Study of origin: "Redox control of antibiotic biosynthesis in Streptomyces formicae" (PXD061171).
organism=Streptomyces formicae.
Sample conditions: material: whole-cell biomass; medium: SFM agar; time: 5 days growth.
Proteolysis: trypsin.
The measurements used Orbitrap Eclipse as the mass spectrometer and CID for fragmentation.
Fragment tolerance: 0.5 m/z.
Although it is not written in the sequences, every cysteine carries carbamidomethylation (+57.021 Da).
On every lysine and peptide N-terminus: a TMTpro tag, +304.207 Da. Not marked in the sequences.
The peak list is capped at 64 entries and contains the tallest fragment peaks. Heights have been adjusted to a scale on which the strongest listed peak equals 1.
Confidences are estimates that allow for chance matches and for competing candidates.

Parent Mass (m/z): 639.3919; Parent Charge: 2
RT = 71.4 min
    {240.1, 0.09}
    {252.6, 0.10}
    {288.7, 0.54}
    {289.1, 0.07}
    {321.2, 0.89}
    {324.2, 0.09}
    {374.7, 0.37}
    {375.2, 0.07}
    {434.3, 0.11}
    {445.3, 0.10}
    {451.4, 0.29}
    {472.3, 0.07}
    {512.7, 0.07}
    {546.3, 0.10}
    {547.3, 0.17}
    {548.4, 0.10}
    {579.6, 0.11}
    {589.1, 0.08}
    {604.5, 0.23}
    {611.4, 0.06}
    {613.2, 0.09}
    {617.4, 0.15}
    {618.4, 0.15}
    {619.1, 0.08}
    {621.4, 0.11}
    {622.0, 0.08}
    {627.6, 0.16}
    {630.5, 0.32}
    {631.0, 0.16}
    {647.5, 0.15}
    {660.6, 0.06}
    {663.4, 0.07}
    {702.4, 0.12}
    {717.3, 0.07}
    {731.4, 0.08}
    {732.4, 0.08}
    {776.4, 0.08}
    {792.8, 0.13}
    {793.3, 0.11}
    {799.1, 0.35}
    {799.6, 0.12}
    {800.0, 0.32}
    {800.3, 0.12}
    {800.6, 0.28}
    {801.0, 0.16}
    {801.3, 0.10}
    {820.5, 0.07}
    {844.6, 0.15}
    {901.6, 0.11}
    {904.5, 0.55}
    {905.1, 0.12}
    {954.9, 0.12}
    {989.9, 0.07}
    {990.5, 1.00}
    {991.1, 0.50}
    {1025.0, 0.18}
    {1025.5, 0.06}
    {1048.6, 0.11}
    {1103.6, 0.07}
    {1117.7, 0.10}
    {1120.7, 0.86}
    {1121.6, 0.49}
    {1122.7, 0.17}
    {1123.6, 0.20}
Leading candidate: ELIGLATTR
Match probability: 0.90
PTMs: only the fixed ones
Chemical formula: C50[13C]7H101N13[15N]2O17
Calculated monoisotopic mass: 1276.7675 Da
Precursor mass error: +1.3 ppm
Matched intensity: 10%
Source protein: ATP-dependent Clp protease ATP-binding subunit ClpA (KY5_7762c, A0A291QLR8)
Protein positions: 49-57
Precursor neutral mass: 1276.769 Da
Ions assigned: b1 434.3 | b2 547.3 | y6 618.4 | precursor-H2O++ 630.5 | b3 660.6 | b4 717.3 | y7 731.4 | y8 844.6 | b6 901.6 | b8 1103.6